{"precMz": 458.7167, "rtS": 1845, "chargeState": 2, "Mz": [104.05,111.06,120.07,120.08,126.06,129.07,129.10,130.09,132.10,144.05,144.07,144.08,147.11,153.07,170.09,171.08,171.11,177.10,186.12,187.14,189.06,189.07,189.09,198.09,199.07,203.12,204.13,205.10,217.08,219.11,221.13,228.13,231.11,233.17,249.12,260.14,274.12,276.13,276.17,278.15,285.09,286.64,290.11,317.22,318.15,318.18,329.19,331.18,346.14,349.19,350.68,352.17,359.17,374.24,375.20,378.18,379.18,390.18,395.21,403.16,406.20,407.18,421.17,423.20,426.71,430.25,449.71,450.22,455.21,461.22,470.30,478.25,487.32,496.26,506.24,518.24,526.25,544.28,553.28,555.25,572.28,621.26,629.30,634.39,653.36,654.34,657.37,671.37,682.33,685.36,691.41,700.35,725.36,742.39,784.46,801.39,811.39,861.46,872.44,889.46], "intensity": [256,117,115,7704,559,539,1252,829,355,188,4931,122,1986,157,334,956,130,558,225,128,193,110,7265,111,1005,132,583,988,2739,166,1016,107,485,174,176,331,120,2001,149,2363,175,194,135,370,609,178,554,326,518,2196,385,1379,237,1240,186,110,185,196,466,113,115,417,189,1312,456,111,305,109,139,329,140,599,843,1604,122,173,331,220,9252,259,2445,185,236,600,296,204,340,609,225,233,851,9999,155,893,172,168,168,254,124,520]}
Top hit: DTFGFAMK (confidence 99%)
Calculated mass: 915.4160 Da
Precursor error: +3.1 ppm
Explained intensity: 69%
Backbone bonds with an ion: 7 of 7
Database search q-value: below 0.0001
From protein: Nicotinamide phosphoribosyltransferase (Celly_1696, F0RAW4)
Position in protein: 396-403
Species: Cellulophaga lytica
Peak identities:
700.35	y6
553.28	y5
120.08	immonium F
189.09	a2
217.08	b2
278.15	y2
349.19	y3
276.13	internal-GFA
147.11	y1
496.26	y4
352.17	internal-FGF
423.20	internal-FGFA
129.10	y1-H2O
221.13	internal-TF-CO
199.07	b2-H2O
205.10	internal-FG
130.09	y1-NH3
478.25	y4-H2O
177.10	internal-FG-CO
346.14	b3-H2O
231.11	internal-TF-H2O
407.18	internal-GFAM
350.68	y6²⁺
260.14	y2-H2O
331.18	y3-H2O
449.71	precursor-H2O²⁺
104.05	immonium M
421.17	b4
621.26	b6-H2O
249.12	internal-TF
801.39	y7
219.11	internal-FA
403.16	b4-H2O

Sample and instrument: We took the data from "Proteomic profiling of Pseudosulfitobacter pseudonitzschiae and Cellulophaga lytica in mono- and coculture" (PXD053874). Species in the dataset: Cellulophaga lytica and Pseudosulfitobacter pseudonitzschiae. The sample: material: cells from agar colonies; medium: RMAR agar (1.2% agar). The proteins were cleaved with trypsin. Precursors were fragmented using HCD; instrument: Orbitrap Exploris 480.